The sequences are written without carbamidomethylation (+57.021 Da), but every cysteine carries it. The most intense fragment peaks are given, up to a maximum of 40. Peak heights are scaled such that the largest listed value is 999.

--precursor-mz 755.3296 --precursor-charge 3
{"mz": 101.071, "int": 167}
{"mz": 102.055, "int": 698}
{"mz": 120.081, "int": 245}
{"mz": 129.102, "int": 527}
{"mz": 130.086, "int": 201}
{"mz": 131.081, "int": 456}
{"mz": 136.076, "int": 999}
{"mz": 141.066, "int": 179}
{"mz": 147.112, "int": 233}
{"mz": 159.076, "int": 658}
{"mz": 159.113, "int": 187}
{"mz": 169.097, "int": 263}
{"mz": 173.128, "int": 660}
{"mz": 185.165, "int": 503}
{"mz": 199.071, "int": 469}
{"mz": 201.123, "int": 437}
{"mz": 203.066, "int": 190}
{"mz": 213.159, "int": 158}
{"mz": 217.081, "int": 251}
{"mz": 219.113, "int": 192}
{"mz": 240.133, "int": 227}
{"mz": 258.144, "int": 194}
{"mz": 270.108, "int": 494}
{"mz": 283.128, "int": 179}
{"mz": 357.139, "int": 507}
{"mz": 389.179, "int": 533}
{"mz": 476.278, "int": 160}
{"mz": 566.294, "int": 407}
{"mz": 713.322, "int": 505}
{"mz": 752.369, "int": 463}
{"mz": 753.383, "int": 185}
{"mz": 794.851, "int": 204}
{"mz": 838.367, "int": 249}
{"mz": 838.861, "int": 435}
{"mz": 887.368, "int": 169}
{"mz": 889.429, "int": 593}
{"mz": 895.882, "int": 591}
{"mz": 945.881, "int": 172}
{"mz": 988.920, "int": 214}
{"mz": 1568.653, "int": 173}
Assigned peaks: immonium Q 101.071; immonium E 102.055; immonium F 120.081; y1-H2O 129.102; y1-NH3 130.086; a2 131.081; immonium Y 136.076; b2-H2O 141.066; y1 147.112; b2 159.076; int(SE-H2O) 199.071; int(DS) 203.066; int(SE) 217.081; y2-NH3 258.144; b3-H2O 270.108; b4-H2O 357.139; y4 566.294; y11^2+ 713.322; y5 752.369; y12^2+ 794.851; y13^2+ 838.367; y13^2+ M+1 838.861; y14-NH3^2+ 887.368; y6 889.429; y14^2+ 895.882; y16^2+ 988.920
Suggested sequence: ASESVDSYGNSFMHWYQQK
Estimated confidence: 99%
Modifications: none | Precursor mass error: +1.3 ppm | Bond coverage: 10 of 18 | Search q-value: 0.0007 | Neutral mass: 2262.967 Da | Stretches of unproven order: A1-S2, S4-V5, G9-M13, Y16-Q18

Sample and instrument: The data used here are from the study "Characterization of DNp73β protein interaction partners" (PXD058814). The biological material was derived from Homo sapiens. The study characterises the protein interaction partners of the p73 isoform DNp73beta. Saos-2 osteosarcoma cells were transduced with adenoviral vectors expressing DNp73beta, and co-immunoprecipitates were analysed by LC-MS/MS against control pull-downs, in two separate measurement batches. The sample: strain: Saos-2; material: cells; extract: co-immunoprecipitate. Digestion: trypsin. These are HCD spectra acquired on Q Exactive HF.